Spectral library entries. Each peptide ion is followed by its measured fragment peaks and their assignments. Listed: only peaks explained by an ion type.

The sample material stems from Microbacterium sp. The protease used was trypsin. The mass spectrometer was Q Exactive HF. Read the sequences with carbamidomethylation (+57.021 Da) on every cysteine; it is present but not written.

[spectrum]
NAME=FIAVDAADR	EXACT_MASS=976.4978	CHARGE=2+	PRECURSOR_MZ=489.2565
86.10,100 immonium L/I
120.08,90 immonium F
233.16,89 a2
717.35,66 y7
175.12,39 y1
72.08,28 immonium V
432.22,27 y4
261.16,25 b2
547.25,21 y5
157.13,20 IA-CO internal
646.31,15 y6
143.12,15 AV-CO internal
185.13,11 IA internal
332.20,10 b3
171.11,7 AV internal
273.12,3 y2-NH3
158.09,3 y1-NH3
112.09,3 immonium R-NH3
Probability correct: 0.99

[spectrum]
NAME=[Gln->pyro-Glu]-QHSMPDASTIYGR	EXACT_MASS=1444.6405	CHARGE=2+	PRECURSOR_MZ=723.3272
979.48,100 y9
336.13,90 b3
249.10,33 b2
318.12,30 b3-H2O
767.41,21 y7
221.10,16 a2
1197.56,15 y11
449.16,12 b4-H2O
175.12,9 y1
467.17,9 b4
439.18,8 a4
1110.52,7 y10
696.36,7 y6
110.07,7 immonium H
882.43,6 y8
308.14,5 a3
395.20,5 y3
961.48,4 y9-H2O
232.14,2 y2
609.34,2 y5
508.29,2 y4
225.10,2 HS internal
962.46,1 y9-NH3
Probability correct: 0.99

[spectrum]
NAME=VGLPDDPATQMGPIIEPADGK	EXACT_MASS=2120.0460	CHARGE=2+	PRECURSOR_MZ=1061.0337
487.25,100 y5
328.11,82 PDD internal
204.13,52 y2
319.16,41 y3
996.54,27 y10
598.28,26 y6-H2O
616.29,24 y6
1524.78,9 y15
729.38,9 y7
213.09,8 PD internal
940.51,8 y9 isotope
939.52,7 y9
186.12,6 y2-H2O
398.21,6 PATQ internal
1357.68,6 y13 isotope
1356.68,5 y13
270.18,5 b3
390.20,5 y4
147.11,5 y1
284.12,5 DPA internal
169.10,5 PA internal
Probability correct: 0.99

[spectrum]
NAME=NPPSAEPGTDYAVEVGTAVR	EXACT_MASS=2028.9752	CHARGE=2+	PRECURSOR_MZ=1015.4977
1434.73,100 y14
1818.89,30 y18
184.11,26 a2
596.27,18 b6
482.22,15 PPSAE internal
1563.76,15 y15
1064.58,15 y10
175.12,13 y1
385.17,8 PSAE internal
579.24,7 b6-NH3
1179.60,6 y11
212.10,6 b2
731.41,6 y7
602.36,6 y6
958.47,5 y19 2+
901.49,4 y9
450.20,4 b5-NH3
256.13,4 PSA internal
Probability correct: 0.99